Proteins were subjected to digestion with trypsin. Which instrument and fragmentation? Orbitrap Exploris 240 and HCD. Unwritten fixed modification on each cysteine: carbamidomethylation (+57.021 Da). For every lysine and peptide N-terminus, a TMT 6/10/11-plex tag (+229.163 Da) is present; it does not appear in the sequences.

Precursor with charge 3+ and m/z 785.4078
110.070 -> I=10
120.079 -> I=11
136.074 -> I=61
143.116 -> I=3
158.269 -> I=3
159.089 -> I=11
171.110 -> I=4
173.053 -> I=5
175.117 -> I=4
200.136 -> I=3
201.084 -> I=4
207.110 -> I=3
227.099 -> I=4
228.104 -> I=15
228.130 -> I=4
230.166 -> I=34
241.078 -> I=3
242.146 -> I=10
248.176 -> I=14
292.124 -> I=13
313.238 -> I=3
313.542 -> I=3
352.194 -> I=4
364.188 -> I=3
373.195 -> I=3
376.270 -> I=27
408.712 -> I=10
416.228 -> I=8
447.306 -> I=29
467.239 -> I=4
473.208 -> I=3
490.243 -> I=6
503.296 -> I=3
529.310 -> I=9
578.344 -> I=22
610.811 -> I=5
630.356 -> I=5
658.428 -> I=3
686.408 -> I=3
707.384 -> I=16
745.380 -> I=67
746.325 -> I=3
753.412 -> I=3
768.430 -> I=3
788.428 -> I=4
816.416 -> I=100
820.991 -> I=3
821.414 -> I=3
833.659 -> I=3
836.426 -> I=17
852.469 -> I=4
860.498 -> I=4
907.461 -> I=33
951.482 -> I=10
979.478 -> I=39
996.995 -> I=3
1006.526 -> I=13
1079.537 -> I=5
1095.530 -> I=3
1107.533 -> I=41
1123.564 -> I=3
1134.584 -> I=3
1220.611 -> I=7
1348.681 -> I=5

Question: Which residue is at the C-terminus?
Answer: Lysine, K.

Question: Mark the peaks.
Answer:
- imm. Y, 136.074
- int. VA-CO, 143.116
- int. VA, 171.110
- int. QV-CO, 200.136
- int. AE, 201.084
- int. QV, 228.130
- whole tag, 230.166
- int. QL, 242.146
- int. YQ, 292.124
- y1, 376.270
- b2, 416.228
- y2, 447.306
- b3, 529.310
- y3, 578.344
- b4, 630.356
- y4, 707.384
- b5, 745.380
- a6, 788.428
- b6, 816.416
- y5, 836.426
- y6, 907.461
- a7, 951.482
- b7, 979.478
- y7, 1006.526
- a8, 1079.537
- b8, 1107.533
- y8, 1134.584
- b9, 1220.611
- b10, 1348.681

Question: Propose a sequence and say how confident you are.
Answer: GELTDAYQLQVAEEMAK (confidence 99%)

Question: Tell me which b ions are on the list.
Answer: b2, b3, b4, b5, b6, b7, b8, b9 and b10.